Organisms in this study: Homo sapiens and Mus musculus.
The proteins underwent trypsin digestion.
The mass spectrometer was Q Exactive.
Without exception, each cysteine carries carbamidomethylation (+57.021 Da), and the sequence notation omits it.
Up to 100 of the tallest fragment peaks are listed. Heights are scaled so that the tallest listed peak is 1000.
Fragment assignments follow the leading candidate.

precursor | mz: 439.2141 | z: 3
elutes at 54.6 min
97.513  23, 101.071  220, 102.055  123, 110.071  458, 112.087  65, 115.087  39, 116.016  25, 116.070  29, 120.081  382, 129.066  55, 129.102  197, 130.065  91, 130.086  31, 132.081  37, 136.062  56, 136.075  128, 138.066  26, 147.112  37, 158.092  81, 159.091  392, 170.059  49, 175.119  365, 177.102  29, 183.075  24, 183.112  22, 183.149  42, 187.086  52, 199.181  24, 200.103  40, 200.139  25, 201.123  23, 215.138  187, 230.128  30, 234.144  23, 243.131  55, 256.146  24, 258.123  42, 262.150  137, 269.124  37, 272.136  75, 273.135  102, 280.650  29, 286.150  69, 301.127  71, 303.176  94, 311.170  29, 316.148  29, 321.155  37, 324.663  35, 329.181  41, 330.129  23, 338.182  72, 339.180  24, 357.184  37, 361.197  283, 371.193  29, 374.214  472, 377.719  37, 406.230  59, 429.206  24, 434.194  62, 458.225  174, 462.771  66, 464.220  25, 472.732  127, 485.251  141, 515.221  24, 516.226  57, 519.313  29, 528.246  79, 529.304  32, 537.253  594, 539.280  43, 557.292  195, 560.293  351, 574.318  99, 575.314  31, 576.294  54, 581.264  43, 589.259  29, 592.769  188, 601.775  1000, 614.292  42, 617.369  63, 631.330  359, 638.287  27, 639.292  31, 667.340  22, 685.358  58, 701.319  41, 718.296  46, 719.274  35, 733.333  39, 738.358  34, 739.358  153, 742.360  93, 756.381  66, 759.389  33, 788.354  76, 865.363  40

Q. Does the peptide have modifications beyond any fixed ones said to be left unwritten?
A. Modifications to report: none.

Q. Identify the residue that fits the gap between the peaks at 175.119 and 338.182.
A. Gap: 163.063 | Match: tyrosine (Y) | Residue mass: 163.063

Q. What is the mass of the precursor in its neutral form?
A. The m/z less the proton mass (1.00728), all multiplied by 3, is 1314.620 Da.

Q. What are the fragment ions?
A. 102.055 (imm(E)), 112.087 (imm(R-NH3)), 120.081 (imm(F)), 136.075 (imm(Y)), 158.092 (y1-NH3), 175.119 (y1), 215.138 (a2), 243.131 (b2), 321.155 (y2-NH3), 338.182 (y2), 464.220 (y7-NH3 2+), 472.732 (y7 2+), 485.251 (y3), 528.246 (y8-H2O 2+), 537.253 (y8 2+), 592.769 (y9-H2O 2+), 601.775 (y9 2+), 614.292 (y4), 701.319 (y5), 788.354 (y6)

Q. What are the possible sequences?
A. LEERSSEFYR
Estimated probability: 0.99
Apparently also in the isolation window: KAEEVQAWAQR, charge 3, m/z 439.23; its peaks: 200.139 (b2), 303.176 (y2), 329.181 (b3), 374.214 (y3), 458.225 (b4), 557.292 (b5), 560.293 (y4), 631.330 (y5), 759.389 (y6)